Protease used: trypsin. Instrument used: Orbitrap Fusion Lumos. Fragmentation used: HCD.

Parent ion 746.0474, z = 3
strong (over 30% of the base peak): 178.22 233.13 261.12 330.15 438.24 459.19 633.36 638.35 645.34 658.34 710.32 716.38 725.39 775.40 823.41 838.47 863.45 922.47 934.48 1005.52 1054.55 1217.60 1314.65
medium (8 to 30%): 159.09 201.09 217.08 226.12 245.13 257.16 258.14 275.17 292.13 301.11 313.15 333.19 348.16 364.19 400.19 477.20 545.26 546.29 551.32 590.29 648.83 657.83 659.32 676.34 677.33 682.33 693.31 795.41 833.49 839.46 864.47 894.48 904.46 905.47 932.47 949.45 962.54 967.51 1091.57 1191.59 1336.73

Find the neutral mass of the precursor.
The calculation (m/z − 1.00728) × 3 returns 2235.120 Da.

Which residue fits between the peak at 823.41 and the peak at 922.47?
Gap of 99.06 observed, consistent with residue mass 99.07 for valine (V).

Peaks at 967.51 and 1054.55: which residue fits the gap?
The gap is 87.04, which matches serine (S), residue mass 87.03.

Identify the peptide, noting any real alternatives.
FPSQSYLVPYSELSSIYQK
Match confidence: near certain

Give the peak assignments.
- b8, 922.47
- y9, 1054.55
- y6, 725.39
- b7, 823.41
- y3, 438.24
- y7, 838.47
- y11, 1314.65
- b6, 710.32
- y10, 1217.60
- y11++ isotope, 658.34
- y5, 638.35
- a7, 795.41
- internal PYS, 348.16
- internal PSQSYL, 676.34
- y8, 967.51
- y2-NH3, 258.14
- y2, 275.17
- internal PSQ, 313.15
- b8-H2O, 904.46
- y11++, 657.83
- internal PYSE, 477.20
- y11-H2O++, 648.83
- b2, 245.13
- internal SYL, 364.19
- a6, 682.33
- y2-H2O, 257.16
- y4, 551.32
- internal PYSEL, 590.29

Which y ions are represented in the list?
y2, y3, y4, y5, y6, y7, y8, y9, y10 and y11.

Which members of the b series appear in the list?
b2, b6, b7 and b8.